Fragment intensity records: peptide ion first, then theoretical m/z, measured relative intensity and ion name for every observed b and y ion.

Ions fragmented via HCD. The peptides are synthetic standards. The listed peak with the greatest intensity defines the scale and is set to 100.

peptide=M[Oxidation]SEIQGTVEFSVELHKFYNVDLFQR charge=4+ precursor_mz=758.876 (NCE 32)
[175.119,42] <y1>
[235.075,46] <b2>
[364.117,72] <b3>
[450.246,25] <y3>
[477.201,24] <b4>
[563.330,61] <y4>
[605.260,13] <b5>
[632.332,16] <y15 3+>
[678.357,70] <y5>
[733.881,41] <y11 2+>
[777.425,23] <y6>
[790.423,31] <y12 2+>
[854.944,47] <y13 2+>
[890.462,60] <y22 3+>
[891.468,24] <y7>
[904.478,36] <y14 2+>
[947.994,81] <y15 2+>
[1021.528,100] <y16 2+>
[1054.532,36] <y8>
[1086.050,70] <y17 2+>
[1135.584,18] <y18 2+>
[1201.600,58] <y9>
[1214.618,28] <y20 2+>
[1329.695,30] <y10>

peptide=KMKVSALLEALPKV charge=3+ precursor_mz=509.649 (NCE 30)
[118.086,22] <y1>
[246.181,10] <y2>
[260.143,3] <b2>
[264.181,1] <y5 2+>
[323.191,3] <b6 2+>
[343.234,100] <y3>
[379.733,15] <b7 2+>
[385.245,8] <y7 2+>
[388.238,3] <b3>
[436.275,7] <b8 2+>
[456.318,15] <y4>
[487.306,6] <b4>
[500.797,7] <b9 2+>
[527.355,37] <y5>
[536.315,10] <b10 2+>
[570.355,1] <y11 2+>
[574.338,3] <b5>
[592.857,2] <b11 2+>
[634.403,2] <y12 2+>
[645.375,12] <b6>
[656.398,49] <y6>
[699.923,1] <y13 2+>
[758.459,41] <b7>
[769.482,25] <y7>
[871.543,9] <b8>
[882.566,3] <y8>
[1000.586,2] <b9>
[1040.635,1] <y10>
[1071.623,5] <b10>
[1184.707,1] <b11>

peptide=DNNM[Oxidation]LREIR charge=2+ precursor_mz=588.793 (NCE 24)
[175.119,13] <y1>
[230.077,1] <b2>
[288.203,67] <y2>
[344.120,1] <b3>
[417.237,2] <y6 2+>
[417.246,2] <y3>
[474.258,3] <y7 2+>
[491.155,1] <b4>
[501.737,1] <b8 2+>
[531.280,100] <y8 2+>
[889.383,45] <b7>
[1002.467,9] <b8>

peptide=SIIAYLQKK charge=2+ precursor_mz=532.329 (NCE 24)
[147.113,7] <y1>
[201.123,52] <b2>
[275.208,4] <y2>
[314.207,24] <b3>
[340.211,1] <y5 2+>
[375.729,3] <y6 2+>
[385.245,12] <b4>
[403.266,5] <y3>
[432.271,100] <y7 2+>
[488.813,5] <y8 2+>
[516.350,12] <y4>
[548.308,5] <b5>
[661.392,3] <b6>
[679.414,29] <y5>
[750.451,65] <y6>
[789.451,1] <b7>
[863.535,68] <y7>
[917.545,1] <b8>

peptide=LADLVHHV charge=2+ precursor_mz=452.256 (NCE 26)
[118.086,3] <y1>
[185.128,45] <b2>
[255.145,24] <y2>
[300.155,34] <b3>
[302.682,3] <y5 2+>
[360.195,19] <y6 2+>
[392.204,32] <y3>
[393.716,4] <b7 2+>
[395.714,25] <y7 2+>
[413.239,5] <b4>
[491.272,25] <y4>
[512.308,2] <b5>
[604.357,23] <y5>
[649.367,4] <b6>
[719.383,100] <y6>
[786.426,4] <b7>
[790.421,60] <y7>

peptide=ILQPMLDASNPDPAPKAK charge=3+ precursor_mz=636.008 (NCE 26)
[147.113,10] <y1>
[218.150,3] <y2>
[227.175,25] <b2>
[306.197,4] <y6 2+>
[355.234,19] <b3>
[412.237,6] <y8 2+>
[443.298,8] <y4>
[548.293,7] <y11 2+>
[605.807,5] <y12 2+>
[611.388,28] <y6>
[662.349,5] <y13 2+>
[727.869,3] <y14 2+>
[776.395,100] <y15 2+>
[823.467,14] <y8>
[840.425,13] <y16 2+>
[896.967,5] <y17 2+>
[1024.542,5] <y10>
[1210.606,3] <y12>

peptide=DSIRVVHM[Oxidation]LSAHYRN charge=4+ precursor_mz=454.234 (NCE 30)
[133.061,100] <y1>
[203.066,6] <b2>
[236.629,10] <b4 2+>
[286.164,4] <b5 2+>
[289.162,9] <y2>
[295.146,32] <y4 2+>
[330.664,7] <y5 2+>
[374.180,18] <y6 2+>
[382.182,11] <y9 3+>
[404.227,43] <b7 2+>
[430.722,21] <y7 2+>
[452.225,95] <y3>
[472.251,72] <b4>
[477.745,22] <b8 2+>
[504.240,26] <y8 2+>
[534.287,19] <b9 2+>
[537.956,21] <y13 3+>
[561.291,6] <b14 3+>
[566.967,10] <y14 3+>
[571.320,44] <b5>
[572.769,22] <y9 2+>
[577.803,13] <b10 2+>
[589.284,21] <y4>
[613.322,6] <b11 2+>
[660.321,13] <y5>
[670.388,59] <b6>
[747.353,23] <y6>
[807.447,7] <b7>
[860.437,11] <y7>

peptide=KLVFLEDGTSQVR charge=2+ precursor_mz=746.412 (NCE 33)
[175.119,37] <y1>
[242.186,26] <b2>
[274.187,7] <y2>
[341.255,48] <b3>
[402.246,4] <y3>
[488.323,19] <b4>
[576.288,1] <y10 2+>
[590.326,7] <y5>
[601.407,14] <b5>
[647.347,100] <y6>
[730.450,5] <b6>
[762.374,49] <y7>
[845.477,5] <b7>
[891.417,74] <y8>
[1004.501,59] <y9>
[1151.569,81] <y10>
[1250.638,47] <y11>
[1363.722,13] <y12>

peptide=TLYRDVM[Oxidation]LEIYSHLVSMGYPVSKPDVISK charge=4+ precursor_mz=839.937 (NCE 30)
[147.113,52] <y1>
[215.139,29] <b2>
[234.145,53] <y2>
[446.297,23] <y4>
[535.316,100] <y10 2+>
[569.284,19] <b9 2+>
[617.322,12] <b15 3+>
[646.333,12] <b16 3+>
[658.377,72] <y6>
[707.358,13] <b11 2+>
[710.879,14] <y13 2+>
[786.472,22] <y7>
[803.929,20] <y15 2+>
[819.403,42] <b13 2+>
[870.450,19] <y23 3+>
[873.504,72] <y8>
[875.945,39] <b14 2+>
[925.479,63] <b15 2+>
[968.995,31] <b16 2+>
[1054.048,14] <y19 2+>
[1063.026,66] <b18 2+>
[1069.625,58] <y10>
[1137.561,37] <b9>
[1144.558,29] <b19 2+>
[1250.645,18] <b10>
[1398.709,12] <b24 2+>

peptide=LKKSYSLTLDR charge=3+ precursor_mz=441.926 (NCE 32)
[175.119,35] <y1>
[202.119,1] <y3 2+>
[242.186,4] <b2>
[252.642,4] <y4 2+>
[290.146,19] <y2>
[309.184,2] <y5 2+>
[354.208,3] <b6 2+>
[370.281,1] <b3>
[403.230,44] <y3>
[410.750,2] <b7 2+>
[457.313,2] <b4>
[504.278,100] <y4>
[541.796,8] <y9 2+>
[605.843,9] <y10 2+>
[617.362,19] <y5>
[620.377,3] <b5>
[704.394,10] <y6>
[707.409,19] <b6>
[820.493,2] <b7>
[867.457,4] <y7>
[921.540,1] <b8>
[954.489,12] <y8>
[1082.584,2] <y9>

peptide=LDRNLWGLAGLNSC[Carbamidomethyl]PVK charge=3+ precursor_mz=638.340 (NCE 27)
[147.113,12] <y1>
[229.118,1] <b2>
[246.181,1] <y2>
[306.677,1] <b5 2+>
[343.234,21] <y3>
[352.673,1] <y6 2+>
[385.219,1] <b3>
[399.716,5] <b6 2+>
[409.215,6] <y7 2+>
[428.227,15] <b7 2+>
[437.726,3] <y8 2+>
[473.245,11] <y9 2+>
[484.769,15] <b8 2+>
[499.262,3] <b4>
[503.265,8] <y4>
[520.288,11] <b9 2+>
[529.787,2] <y10 2+>
[548.799,11] <b10 2+>
[558.298,1] <y11 2+>
[590.297,21] <y5>
[605.341,2] <b11 2+>
[612.346,14] <b5>
[651.337,1] <y12 2+>
[662.362,1] <b12 2+>
[704.340,64] <y6>
[705.878,2] <b13 2+>
[785.893,1] <b14 2+>
[798.426,17] <b6>
[817.424,18] <y7>
[842.951,1] <y15 2+>
[855.447,53] <b7>
[874.445,100] <y8>
[883.954,1] <b16 2+>
[900.465,3] <y16 2+>
[945.482,55] <y9>
[968.531,32] <b8>
[1039.568,14] <b9>
[1058.566,4] <y10>
[1096.590,20] <b10>
[1115.588,12] <y11>
[1209.674,2] <b11>
[1301.667,1] <y12>
[1570.779,1] <b14>

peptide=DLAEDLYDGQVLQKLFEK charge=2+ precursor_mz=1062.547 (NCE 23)
[147.113,10] <y1>
[276.155,14] <y2>
[423.224,34] <y3>
[536.308,13] <y4>
[544.225,13] <b5>
[657.309,39] <b6>
[664.403,17] <y5>
[790.938,48] <y13 2+>
[820.372,36] <b7>
[848.451,18] <y14 2+>
[935.399,61] <b8>
[948.491,36] <y16 2+>
[989.494,39] <b17 2+>
[1005.033,49] <y17 2+>
[1189.694,100] <y10>
[1304.721,20] <y11>

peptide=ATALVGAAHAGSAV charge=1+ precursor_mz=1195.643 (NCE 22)
[541.273,59] <y6>
[584.340,6] <b7>
[612.310,34] <y7>
[655.377,10] <b8>
[683.347,6] <y8>
[740.369,38] <y9>
[792.436,65] <b9>
[839.437,14] <y10>
[863.473,100] <b10>
[920.495,20] <b11>
[952.521,8] <y11>
[1007.527,48] <b12>
[1078.564,87] <b13>